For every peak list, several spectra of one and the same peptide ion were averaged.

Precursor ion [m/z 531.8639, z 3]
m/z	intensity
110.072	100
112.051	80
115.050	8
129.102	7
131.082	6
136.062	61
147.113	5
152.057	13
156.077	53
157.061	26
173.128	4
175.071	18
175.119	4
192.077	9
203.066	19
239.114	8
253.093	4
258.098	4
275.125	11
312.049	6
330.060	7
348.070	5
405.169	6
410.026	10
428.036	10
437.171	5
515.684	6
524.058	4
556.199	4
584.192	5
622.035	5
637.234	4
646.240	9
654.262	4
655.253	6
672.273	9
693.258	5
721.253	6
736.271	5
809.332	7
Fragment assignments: y1 at 156.077, y6 at 736.271, y7++ at 437.171, b2 at 203.066, b5 at 584.192, b6 at 721.253, b9++ at 515.684, b11++ at 646.240, y2-CH4SO at 239.114, y6-CH4SO at 672.273, y7-CH4SO at 809.332, y7-CH4SO++ at 405.169, b11-H2O++ at 637.234, a2 at 175.071, a5 at 556.199, a6 at 693.258, int(DH) at 253.093, int(HH) at 275.125, immonium H at 110.072
Call: SDEDHHHGDFNM(ox)H
Estimated probability: 0.99
PTMs: oxidation on M12
Molecular formula: C64H84N22O25S
Matched intensity: 50%
Order not shown by the fragments: S1-D2, E3-H5, G8-D9, F10-N11

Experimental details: Sample from Escherichia coli. Dissociation method: HCD.